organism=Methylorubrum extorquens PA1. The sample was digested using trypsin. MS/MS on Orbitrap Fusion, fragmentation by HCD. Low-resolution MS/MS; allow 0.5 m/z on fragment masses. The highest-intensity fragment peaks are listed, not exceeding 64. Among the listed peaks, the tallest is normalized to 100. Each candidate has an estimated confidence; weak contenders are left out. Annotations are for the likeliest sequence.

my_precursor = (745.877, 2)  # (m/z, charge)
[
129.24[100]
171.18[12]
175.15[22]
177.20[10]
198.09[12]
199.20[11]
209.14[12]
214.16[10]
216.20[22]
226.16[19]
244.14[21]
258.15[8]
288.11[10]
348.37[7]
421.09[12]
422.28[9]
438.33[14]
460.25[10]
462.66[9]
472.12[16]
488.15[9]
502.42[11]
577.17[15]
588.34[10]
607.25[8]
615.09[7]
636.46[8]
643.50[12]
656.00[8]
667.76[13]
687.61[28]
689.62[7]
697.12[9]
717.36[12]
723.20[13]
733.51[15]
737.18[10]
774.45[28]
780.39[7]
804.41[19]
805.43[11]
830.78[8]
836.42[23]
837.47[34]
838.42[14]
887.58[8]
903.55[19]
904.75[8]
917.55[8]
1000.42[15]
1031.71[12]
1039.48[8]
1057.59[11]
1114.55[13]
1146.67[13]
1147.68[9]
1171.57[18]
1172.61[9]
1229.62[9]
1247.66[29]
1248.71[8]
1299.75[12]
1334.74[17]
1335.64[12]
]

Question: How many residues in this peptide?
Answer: Length: 13 residues.

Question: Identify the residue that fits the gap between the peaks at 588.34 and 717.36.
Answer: The separation is 129.02, consistent with glutamate (E) at residue mass 129.04.

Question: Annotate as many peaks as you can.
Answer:
175.15: y1 +R
288.11: y2 +L
502.42: y4 +TI
687.61: y6 +GQ
774.45: y7 +S
903.55: y8 +E
1031.71: y9 +Q
1146.67: y10 +D
1247.66: y11 +T
1334.74: y12 +S
244.14: b2 +[Carbamidomethyl]-VS
460.25: b4 +TD
588.34: b5 +Q
717.36: b6 +E
804.41: b7 +S
1229.62: y11-H2O
226.16: b2-H2O
1299.75: b12-NH3
129.24: a1
216.20: a2
737.18: precursor-H2O²⁺
805.43: b7 13C
904.75: y8 13C
1147.68: y10 13C
1248.71: y11 13C
1335.64: y12 13C

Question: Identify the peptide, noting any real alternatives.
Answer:
1) [Carbamidomethyl]-VSTDQESGQTILR (85%)
2) none of these (15%)

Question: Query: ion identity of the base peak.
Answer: The peak at m/z 129.24 belongs to a1, i.e. the first residue (V), charge 1+, minus CO.

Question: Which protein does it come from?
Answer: Elongation factor G (fusA, A9W4P8), residues 439 to 451.

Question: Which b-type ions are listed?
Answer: b2, b4, b5, b6 and b7.